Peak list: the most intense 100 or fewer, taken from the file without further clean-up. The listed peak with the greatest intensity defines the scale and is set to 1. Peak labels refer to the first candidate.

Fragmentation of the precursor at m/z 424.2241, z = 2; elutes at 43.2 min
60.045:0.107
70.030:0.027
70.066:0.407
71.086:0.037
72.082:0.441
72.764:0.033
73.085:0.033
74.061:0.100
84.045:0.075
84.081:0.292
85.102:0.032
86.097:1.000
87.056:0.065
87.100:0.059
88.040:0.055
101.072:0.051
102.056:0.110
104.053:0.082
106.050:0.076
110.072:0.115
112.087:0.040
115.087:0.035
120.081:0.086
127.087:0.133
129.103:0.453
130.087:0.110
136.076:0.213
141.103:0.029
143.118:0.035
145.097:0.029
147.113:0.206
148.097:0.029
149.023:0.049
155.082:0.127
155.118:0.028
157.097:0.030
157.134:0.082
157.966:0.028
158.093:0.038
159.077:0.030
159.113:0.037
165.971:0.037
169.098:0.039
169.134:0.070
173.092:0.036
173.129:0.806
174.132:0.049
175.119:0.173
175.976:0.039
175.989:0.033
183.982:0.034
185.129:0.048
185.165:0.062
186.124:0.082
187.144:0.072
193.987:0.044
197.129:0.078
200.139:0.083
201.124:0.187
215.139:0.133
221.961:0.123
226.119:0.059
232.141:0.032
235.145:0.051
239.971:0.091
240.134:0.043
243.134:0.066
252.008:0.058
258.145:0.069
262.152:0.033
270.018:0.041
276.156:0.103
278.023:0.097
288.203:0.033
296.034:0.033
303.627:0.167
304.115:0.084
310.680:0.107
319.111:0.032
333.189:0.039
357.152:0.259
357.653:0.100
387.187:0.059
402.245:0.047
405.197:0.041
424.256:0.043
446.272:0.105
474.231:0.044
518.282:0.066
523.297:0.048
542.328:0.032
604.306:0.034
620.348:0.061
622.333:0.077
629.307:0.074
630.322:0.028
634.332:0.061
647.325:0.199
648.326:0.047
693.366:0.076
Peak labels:
- 175.119: y1 +R
- 402.245: y3 +IN
- 622.333: y5 +GY
- 693.366: y6 +A
- 155.082: b2 +GP
- 226.119: b3 +A
- 158.093: y1-NH3
- 127.087: a2
- 70.066: imm P
- 86.097: imm L/I
- 87.056: imm N
- 112.087: imm R-NH3
- 136.076: imm Y
- 87.100: imm L/I isotope
Proposed sequence: GPAGYINR (confidence 0.50); SLEIEEK (confidence 0.25); another sequence or form (confidence 0.25)

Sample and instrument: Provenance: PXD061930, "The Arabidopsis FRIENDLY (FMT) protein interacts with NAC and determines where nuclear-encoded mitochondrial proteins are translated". The sample originates from Arabidopsis thaliana. Experimental condition: material: seedlings; time: 8 days growth, 6 h biotin labelling; medium: liquid medium; extract: streptavidin-purified biotinylated proteins, on-bead trypsin digest. The digest was prepared with trypsin. Data acquired on Q Exactive Plus.